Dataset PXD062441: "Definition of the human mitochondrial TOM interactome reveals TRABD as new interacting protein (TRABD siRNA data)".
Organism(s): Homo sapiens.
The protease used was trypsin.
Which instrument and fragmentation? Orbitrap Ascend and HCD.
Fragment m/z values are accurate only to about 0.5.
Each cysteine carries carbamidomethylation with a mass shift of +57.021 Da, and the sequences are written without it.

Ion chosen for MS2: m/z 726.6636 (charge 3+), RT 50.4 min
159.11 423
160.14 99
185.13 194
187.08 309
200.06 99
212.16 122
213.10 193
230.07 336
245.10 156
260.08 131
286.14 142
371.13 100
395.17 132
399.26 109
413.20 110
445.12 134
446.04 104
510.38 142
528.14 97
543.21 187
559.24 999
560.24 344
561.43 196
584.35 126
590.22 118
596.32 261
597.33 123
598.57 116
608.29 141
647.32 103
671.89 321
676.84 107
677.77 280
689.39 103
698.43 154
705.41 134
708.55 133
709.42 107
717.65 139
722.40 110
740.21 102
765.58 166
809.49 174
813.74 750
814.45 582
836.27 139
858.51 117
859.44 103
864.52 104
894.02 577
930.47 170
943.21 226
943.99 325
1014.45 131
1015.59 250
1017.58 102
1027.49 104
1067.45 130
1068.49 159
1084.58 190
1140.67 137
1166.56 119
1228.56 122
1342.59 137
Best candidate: FPAEDEFPDLSAHNNHMAK(+8.01)
Confidence: 99%
Runners-up: none
Modifications: a heavy SILAC label on K19
Monoisotopic mass: 2176.9728 Da
Precursor error: -1.7 ppm
Bond coverage: 9 of 18
Labelled peaks:
159.11 423 n/a
160.14 99 n/a
185.13 194 n/a
187.08 309 n/a
200.06 99 n/a
212.16 122 n/a
213.10 193 n/a
230.07 336 n/a
245.10 156 b2
260.08 131 n/a
286.14 142 n/a
371.13 100 n/a
395.17 132 n/a
399.26 109 n/a
413.20 110 n/a
445.12 134 b4
446.04 104 n/a
510.38 142 n/a
528.14 97 n/a
543.21 187 n/a
559.24 999 n/a
560.24 344 n/a
561.43 196 n/a
584.35 126 n/a
590.22 118 y5-H2O
596.32 261 n/a
597.33 123 n/a
598.57 116 n/a
608.29 141 y5
647.32 103 n/a
671.89 321 y12++
676.84 107 n/a
677.77 280 y18+++
689.39 103 b6
698.43 154 n/a
705.41 134 y6-NH3
708.55 133 n/a
709.42 107 n/a
717.65 139 n/a
722.40 110 y6
740.21 102 n/a
765.58 166 n/a
809.49 174 n/a
813.74 750 n/a
814.45 582 n/a
836.27 139 b7
858.51 117 n/a
859.44 103 n/a
864.52 104 n/a
894.02 577 n/a
930.47 170 y8
943.21 226 n/a
943.99 325 n/a
1014.45 131 n/a
1015.59 250 n/a
1017.58 102 y9
1027.49 104 n/a
1067.45 130 n/a
1068.49 159 n/a
1084.58 190 n/a
1140.67 137 n/a
1166.56 119 n/a
1228.56 122 n/a
1342.59 137 y12